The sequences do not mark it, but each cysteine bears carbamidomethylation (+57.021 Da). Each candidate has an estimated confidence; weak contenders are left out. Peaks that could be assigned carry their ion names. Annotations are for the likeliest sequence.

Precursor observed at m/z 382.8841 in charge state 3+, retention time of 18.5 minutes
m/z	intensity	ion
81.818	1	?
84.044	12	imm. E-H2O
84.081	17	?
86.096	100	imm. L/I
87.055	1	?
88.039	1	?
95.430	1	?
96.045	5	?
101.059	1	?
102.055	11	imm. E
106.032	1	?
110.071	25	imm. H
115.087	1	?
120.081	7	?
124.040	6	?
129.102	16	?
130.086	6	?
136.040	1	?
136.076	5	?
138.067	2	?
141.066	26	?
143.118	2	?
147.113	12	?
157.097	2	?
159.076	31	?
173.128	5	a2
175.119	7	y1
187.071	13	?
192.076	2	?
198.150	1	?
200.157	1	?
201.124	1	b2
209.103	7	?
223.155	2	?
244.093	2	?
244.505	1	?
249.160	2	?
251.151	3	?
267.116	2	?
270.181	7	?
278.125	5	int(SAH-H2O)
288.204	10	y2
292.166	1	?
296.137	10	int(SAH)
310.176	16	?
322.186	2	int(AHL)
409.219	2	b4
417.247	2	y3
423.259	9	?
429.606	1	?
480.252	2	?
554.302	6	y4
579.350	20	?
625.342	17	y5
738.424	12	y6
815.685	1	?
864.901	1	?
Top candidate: ISAHLAHEIR
Confidence in the match: 99%
Monoisotopic mass: 1145.6305 Da
Share of listed intensity explained: 48%
Bond coverage: 7 of 9
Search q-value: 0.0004
Protein: Sensor histidine kinase FlgS (flgS, O25026)
Location: 174-183
Stretches of unproven order: I1-S2, A3-H4

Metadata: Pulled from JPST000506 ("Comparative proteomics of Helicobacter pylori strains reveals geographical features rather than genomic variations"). Conditions of this sample: organism: Helicobacter pylori. The peptides result from digestion with trypsin.